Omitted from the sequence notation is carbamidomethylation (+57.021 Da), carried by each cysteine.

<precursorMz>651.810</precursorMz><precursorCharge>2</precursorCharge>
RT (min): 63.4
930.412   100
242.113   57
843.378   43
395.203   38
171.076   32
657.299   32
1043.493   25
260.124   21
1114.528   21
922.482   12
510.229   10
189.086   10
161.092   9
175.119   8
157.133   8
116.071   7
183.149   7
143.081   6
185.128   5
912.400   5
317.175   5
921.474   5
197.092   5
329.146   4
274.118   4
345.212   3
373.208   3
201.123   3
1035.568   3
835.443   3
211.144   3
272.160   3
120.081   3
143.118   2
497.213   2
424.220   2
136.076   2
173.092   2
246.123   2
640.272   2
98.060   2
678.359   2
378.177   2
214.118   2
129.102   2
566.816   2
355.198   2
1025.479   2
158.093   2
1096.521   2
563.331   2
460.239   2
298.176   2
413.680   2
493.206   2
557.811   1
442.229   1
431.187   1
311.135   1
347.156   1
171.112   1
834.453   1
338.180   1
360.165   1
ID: STALSWFDGYR, 0.99
Molecular formula: C60H83N15O18
Calculated mass: 1301.6041 Da
Intensity explained: 84%
Backbone bonds with an ion: 9 of 10
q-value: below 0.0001
Specificity: one end was not made by the enzyme
Order not shown by the fragments: S1-T2
Labelled peaks: 120.081 (imm F), 136.076 (imm Y), 157.133 (int. AL-CO), 158.093 (y1-NH3), 161.092 (a2), 171.076 (b2-H2O), 173.092 (int. TA), 175.119 (y1), 185.128 (int. AL), 189.086 (b2), 201.123 (int. LS), 242.113 (b3-H2O), 246.123 (int. SW-CO), 260.124 (b3), 272.160 (int. ALS), 274.118 (int. SW), 338.180 (y2), 345.212 (a4), 355.198 (b4-H2O), 373.208 (b4), 378.177 (y3-NH3), 395.203 (y3), 413.680 (y6-NH3++), 442.229 (b5-H2O), 460.239 (b5), 493.206 (y4-NH3), 510.229 (y4), 640.272 (y5-NH3), 657.299 (y5), 843.378 (y6), 912.400 (y7-H2O), 930.412 (y7), 1025.479 (y8-H2O), 1043.493 (y8), 1096.521 (y9-H2O), 1114.528 (y9)

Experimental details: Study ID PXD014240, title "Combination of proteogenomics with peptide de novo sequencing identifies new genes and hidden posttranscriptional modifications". The sample was taken from Sordaria macrospora. Proteins were cut into peptides with trypsin.